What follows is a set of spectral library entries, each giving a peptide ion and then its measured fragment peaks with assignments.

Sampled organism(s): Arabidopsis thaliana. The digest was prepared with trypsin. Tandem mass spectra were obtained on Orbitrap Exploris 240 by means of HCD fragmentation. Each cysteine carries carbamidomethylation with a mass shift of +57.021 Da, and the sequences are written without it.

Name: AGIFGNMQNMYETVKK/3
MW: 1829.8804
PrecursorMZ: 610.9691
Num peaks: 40
120.08 68 imm. F
129.07 9 b2
129.10 43 y1-18
130.09 8 y1-17
136.08 65 imm. Y
143.12 14
147.11 17 y1
172.07 9
173.13 16
175.12 20
197.13 9
201.12 19
233.16 11
242.15 22 b3
246.16 66
275.21 11 y2
319.14 14 internal FGN
361.18 13
492.23 16
498.34 11
595.22 8
604.37 8 y5
606.27 36
613.37 100
635.33 8
694.38 20
721.84 11 y12^2
767.43 14 y6
769.33 66
795.38 13 y13^2
795.88 15 y13^2 13C
807.47 16
821.39 56
880.36 17
894.49 16
897.39 26
934.47 26
1012.52 16 y8
1062.53 9
1140.57 11 y9
How sure: 0.99

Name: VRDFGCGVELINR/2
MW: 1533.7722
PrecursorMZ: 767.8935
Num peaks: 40
110.07 15
120.08 29 imm. F
129.10 70
136.08 67
147.11 18
159.09 14
175.12 100 y1
183.11 16
186.12 20
210.02 17
226.60 22
239.15 37 b2-17
249.16 16
256.18 20 b2
272.14 18 y2-17
274.19 16
289.16 19 y2
354.18 19 b3-17
371.21 36 b3
385.09 24
386.22 21
443.23 16
510.73 21 b9^2
515.34 40 y4
750.37 19
750.87 20
758.88 18 parent-18^2
759.39 70 parent-17^2
800.47 19 y7
805.41 22
960.49 20 y8
1017.52 26 y9
1020.46 47 b9
1133.56 20 b10
1164.59 41 y10
1246.63 17 b11
1257.52 16
1279.63 47 y11
1280.60 26
1360.68 25 b12
How sure: 0.99